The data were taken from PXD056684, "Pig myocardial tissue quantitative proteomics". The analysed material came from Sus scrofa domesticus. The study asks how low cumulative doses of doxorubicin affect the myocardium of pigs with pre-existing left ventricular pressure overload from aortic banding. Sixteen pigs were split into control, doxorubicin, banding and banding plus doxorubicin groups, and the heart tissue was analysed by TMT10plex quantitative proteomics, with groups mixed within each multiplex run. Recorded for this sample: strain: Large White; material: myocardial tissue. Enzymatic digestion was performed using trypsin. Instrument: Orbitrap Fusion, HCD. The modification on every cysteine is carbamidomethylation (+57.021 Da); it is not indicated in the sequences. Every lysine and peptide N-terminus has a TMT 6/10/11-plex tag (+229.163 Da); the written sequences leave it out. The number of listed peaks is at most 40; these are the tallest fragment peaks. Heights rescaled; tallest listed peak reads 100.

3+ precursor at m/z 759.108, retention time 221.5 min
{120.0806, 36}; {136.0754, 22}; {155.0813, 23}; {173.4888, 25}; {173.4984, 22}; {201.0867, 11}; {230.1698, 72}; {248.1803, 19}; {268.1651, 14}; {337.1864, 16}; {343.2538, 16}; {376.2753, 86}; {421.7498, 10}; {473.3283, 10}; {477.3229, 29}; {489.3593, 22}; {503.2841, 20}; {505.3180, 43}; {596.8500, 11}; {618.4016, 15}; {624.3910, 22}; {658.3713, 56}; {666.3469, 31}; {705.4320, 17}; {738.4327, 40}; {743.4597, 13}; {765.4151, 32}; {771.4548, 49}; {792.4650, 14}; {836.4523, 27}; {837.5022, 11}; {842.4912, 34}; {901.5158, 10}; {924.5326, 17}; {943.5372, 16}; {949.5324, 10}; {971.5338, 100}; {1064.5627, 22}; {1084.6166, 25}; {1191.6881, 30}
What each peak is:
- 376.28: y1 +K
- 477.32: y2 +T
- 624.39: y3 +F
- 738.43: y4 +N
- 837.50: y5 +V
- 924.53: y6 +S
- 1191.69: y9 +PGL
- 658.37: b6
- 771.45: b7 +L
- 842.49: b8 +A
- 971.53: b9 +E
- 1084.62: b10 +I
- 743.46: a7
- 943.54: a9
- 155.08: internal PG
- 201.09: internal AE
- 268.17: internal IPG
- 120.08: imm. F
- 230.17: cleaved tag
Peptide candidates:
1. SLGGGGLAEIPGLSVNFTK: 99%
Modifications: only the fixed ones | Elemental formula: C97[13C]8H173N23[15N]2O30 | Matched intensity: 62% | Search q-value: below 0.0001 | Residues whose order the peaks leave open: S1-G6, P11-L13